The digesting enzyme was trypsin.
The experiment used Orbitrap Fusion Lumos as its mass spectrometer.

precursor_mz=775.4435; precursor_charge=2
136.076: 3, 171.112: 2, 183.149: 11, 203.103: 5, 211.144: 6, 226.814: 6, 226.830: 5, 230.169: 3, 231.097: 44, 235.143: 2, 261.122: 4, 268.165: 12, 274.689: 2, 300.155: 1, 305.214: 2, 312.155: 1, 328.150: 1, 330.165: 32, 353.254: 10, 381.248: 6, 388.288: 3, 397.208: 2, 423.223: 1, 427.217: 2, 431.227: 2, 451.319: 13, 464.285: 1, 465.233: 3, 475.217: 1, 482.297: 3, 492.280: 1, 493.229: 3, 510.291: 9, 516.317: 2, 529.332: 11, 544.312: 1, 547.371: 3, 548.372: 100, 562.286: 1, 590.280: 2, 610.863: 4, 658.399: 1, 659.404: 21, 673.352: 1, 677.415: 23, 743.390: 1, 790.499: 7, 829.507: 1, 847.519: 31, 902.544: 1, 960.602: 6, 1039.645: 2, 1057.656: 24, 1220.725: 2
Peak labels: 451.319 (y1 +K(tmtpro)), 548.372 (y2 +P), 677.415 (y3 +E), 790.499 (y4 +I), 847.519 (y5 +G), 960.602 (y6 +I), 1057.656 (y7 +P), 529.332 (y7^2), 1220.725 (y8 +Y), 610.863 (y8^2), 231.097 (b2 +TE), 330.165 (b3 +V), 493.229 (b4 +Y), 590.280 (b5 +P), 659.404 (y3-H2O), 829.507 (y5-H2O), 1039.645 (y7-H2O), 312.155 (b3-H2O), 475.217 (b4-H2O), 203.103 (a2), 465.233 (a4), 562.286 (a5), 171.112 (internal-IG), 183.149 (internal-PI-CO), 211.144 (internal-PI), 261.122 (internal-YP), 268.165 (internal-PIG), 300.155 (internal-GIE), 381.248 (internal-PIGI), 397.208 (internal-GIEP), 431.227 (internal-YPIG), 510.291 (internal-PIGIE), 136.076 (Y immonium), 305.214 (tag ion)
Interpretation: TEVYPIGIEPK(tmtpro)
Match confidence: 99%
Calculated mass: 1548.8724 Da | Mass error: +0.0 ppm | Matched intensity: 89% | Backbone bonds with an ion: 9 of 10 | Measured neutral mass: 1548.872 Da